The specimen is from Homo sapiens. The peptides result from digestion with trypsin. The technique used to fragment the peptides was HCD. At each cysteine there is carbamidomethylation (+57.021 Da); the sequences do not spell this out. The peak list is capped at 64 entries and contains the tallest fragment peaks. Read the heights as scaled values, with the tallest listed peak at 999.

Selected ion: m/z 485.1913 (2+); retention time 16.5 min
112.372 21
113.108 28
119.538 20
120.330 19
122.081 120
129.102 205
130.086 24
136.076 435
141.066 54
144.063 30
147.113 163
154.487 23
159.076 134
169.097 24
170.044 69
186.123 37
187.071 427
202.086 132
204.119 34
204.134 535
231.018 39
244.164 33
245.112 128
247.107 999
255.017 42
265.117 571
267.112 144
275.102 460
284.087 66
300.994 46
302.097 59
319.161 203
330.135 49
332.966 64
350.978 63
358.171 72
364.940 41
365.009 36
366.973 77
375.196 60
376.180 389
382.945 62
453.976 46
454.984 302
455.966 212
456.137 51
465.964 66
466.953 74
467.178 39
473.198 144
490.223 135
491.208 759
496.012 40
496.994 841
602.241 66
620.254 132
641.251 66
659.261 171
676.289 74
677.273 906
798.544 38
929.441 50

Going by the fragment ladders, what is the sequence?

With a charge of 2+, the precursor at m/z 485.1913 amounts to 968.368 Da as a neutral molecule.

y ladder, read from the C-terminal end, beginning with water plus a proton (19.018):
y1 147.113: +128.095 = K
y2 204.134: +57.021 = G
y3 319.161: +115.027 = perhaps D
y4 376.180: +57.019 = G
y5 491.208: +115.028 = D
y6 620.254: +129.046 = E
y7 677.273: +57.019 = G
The last y ion falls 292.10 short of MH+, which corresponds to possibly E + Y (order not shown)

These steps get as far as <292.10>GEDG<115.027>GK, leaving the gaps open.

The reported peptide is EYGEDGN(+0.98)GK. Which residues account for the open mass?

Gap 292.10 -> EY (292.106)
Gap 115.027 -> N(+0.98) (115.027)
Calculated mass 968.372 Da; observed 968.368 Da.

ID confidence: confident
Peak annotations:
* 129.102 = y(1)-H2O
* 130.086 = y(1)-NH3
* 136.076 = imm. Y
* 147.113 = y(1)
* 159.076 = internal-GE-CO
* 186.123 = y(2)-H2O
* 187.071 = internal-GE
* 204.134 = y(2)
* 265.117 = a(2)
* 275.102 = b(2)-H2O
* 284.087 = internal-GED-H2O
* 302.097 = internal-GED
* 319.161 = y(3)
* 330.135 = y(7)-H2O(2+)
* 358.171 = y(4)-H2O
* 376.180 = y(4)
* 473.198 = y(5)-H2O
* 491.208 = y(5)
* 602.241 = y(6)-H2O
* 620.254 = y(6)
* 659.261 = y(7)-H2O
* 677.273 = y(7)